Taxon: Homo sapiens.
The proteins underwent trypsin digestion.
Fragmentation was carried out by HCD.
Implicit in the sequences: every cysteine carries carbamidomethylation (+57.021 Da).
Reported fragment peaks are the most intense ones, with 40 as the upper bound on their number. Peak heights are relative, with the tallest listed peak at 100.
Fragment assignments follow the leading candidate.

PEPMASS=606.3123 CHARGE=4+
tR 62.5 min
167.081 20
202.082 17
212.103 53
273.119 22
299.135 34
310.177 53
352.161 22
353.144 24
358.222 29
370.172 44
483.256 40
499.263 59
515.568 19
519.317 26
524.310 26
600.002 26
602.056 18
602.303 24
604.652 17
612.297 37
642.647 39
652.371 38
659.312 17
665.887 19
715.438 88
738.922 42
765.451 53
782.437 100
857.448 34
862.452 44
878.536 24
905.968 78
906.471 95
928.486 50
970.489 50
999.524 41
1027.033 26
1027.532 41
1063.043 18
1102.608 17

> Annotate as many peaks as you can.
310.18,y2 +YK
524.31,y4 +TL
652.37,y5 +Q
765.45,y6 +L
878.54,y7 +L
738.92,y12^2
782.44,y13^2 +S
862.45,y14^2 +C
905.97,y15^2 +S
970.49,y16^2 +E
1027.03,y17^2 +L
212.10,b2 +PN
299.14,b3 +S
370.17,b4 +A
483.26,b5 +L
612.30,b6 +E
515.57,b14^3
352.16,b4-H2O
353.14,b4-NH3
602.06,precursor-NH3^4
202.08,int NS
273.12,int NSA
602.30,precursor-NH3^4 M+1
906.47,y15^2 M+1
1027.53,y17^2 M+1

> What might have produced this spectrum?
* PNSALESCSFARHSLLQTLYK 99%

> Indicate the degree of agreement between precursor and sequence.
The calculated value is m/z 606.3100, and the resulting error is +3.7 ppm.

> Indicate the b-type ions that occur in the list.
b2, b3, b4, b5, b6 and b14.

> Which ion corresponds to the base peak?
m/z 782.437 is y13^2: the last 13 residues (SFARHSLLQTLYK), charge 2+.